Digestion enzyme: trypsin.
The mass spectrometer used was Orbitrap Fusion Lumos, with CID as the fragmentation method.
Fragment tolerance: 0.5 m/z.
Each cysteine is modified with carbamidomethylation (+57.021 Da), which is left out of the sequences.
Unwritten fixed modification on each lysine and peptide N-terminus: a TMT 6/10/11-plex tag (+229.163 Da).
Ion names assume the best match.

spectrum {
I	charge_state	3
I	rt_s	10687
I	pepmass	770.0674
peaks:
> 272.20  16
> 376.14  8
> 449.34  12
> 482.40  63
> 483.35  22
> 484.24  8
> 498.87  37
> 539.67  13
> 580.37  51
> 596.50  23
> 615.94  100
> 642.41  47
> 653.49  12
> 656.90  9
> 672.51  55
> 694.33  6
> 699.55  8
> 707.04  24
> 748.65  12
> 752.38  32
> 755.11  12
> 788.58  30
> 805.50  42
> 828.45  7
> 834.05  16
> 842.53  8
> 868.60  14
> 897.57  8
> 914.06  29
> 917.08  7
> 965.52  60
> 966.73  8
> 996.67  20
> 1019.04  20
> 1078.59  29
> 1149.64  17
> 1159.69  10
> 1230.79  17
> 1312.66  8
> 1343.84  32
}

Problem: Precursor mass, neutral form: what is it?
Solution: Applying (m/z − 1.00728) × 3 yields 2307.180 Da.

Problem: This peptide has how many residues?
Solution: 18 residues long.

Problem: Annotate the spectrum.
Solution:
272.20,y2 +PR
482.40,y4 +PL
642.41,y5 +C
805.50,y6 +Y
965.52,y7 +C
1078.59,y8 +I
1149.64,y9 +A
1312.66,y10 +Y
656.90,y10(2+)
828.45,y13(2+) +PM[Oxidation]V
596.50,b4
653.49,b5 +G
897.57,b7 +PM[Oxidation]
449.34,b7(2+)
996.67,b8 +V
498.87,b8(2+)
1159.69,b9 +Y
580.37,b9(2+)
1230.79,b10 +A
615.94,b10(2+)
1343.84,b11 +I
672.51,b11(2+)
752.38,b12(2+) +C
834.05,b13(2+) +Y
1019.04,b16(2+) +CPL

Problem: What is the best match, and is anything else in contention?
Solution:
- GPVLGPM[Oxidation]VYAICYCPLPR [very high, 99%]

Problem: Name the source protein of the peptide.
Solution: Ribonuclease H2 subunit A (RNASEH2A, O75792), residues 39 to 56.

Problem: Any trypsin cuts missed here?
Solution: There are none.